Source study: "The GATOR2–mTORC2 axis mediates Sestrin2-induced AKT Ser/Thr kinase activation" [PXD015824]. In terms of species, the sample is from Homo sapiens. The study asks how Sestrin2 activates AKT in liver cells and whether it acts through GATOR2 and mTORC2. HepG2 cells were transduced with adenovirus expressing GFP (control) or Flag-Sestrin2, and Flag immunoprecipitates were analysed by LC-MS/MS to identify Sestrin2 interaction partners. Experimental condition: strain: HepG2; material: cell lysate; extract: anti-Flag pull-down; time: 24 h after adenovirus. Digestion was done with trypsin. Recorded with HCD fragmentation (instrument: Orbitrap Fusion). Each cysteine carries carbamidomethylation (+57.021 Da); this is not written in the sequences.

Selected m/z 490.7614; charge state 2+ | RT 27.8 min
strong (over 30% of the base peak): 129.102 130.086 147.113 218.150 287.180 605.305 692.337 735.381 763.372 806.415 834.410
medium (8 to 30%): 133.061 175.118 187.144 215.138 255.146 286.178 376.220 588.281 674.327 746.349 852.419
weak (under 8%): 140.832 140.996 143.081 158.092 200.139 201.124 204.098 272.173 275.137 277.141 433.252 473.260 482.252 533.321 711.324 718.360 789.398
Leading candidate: RLYGDSAAK
Reliability: almost certain, 99%
Modified residues: none
Calculated mass: 979.5087 Da
Mass error: -0.5 ppm
Matched intensity: 77%
Backbone bonds with an ion: 6 of 8
Protein: Gem-associated protein 8 (GEMIN8, Q9NWZ8)
Residues: 203-211
Species: Homo sapiens
Precursor neutral mass: 979.508 Da
Marked peaks: 147.113: y1 | 218.150: y2 | 376.220: y4 | 711.324: y7 | 433.252: b3 | 605.305: b5 | 692.337: b6 | 763.372: b7 | 834.410: b8 | 129.102: y1-H2O | 130.086: y1-NH3 | 200.139: y2-H2O | 201.124: y2-NH3 | 588.281: b5-NH3 | 674.327: b6-H2O | 746.349: b7-NH3 | 735.381: a7 | 806.415: a8 | 482.252: parent-NH3 2+ | 143.081: int AA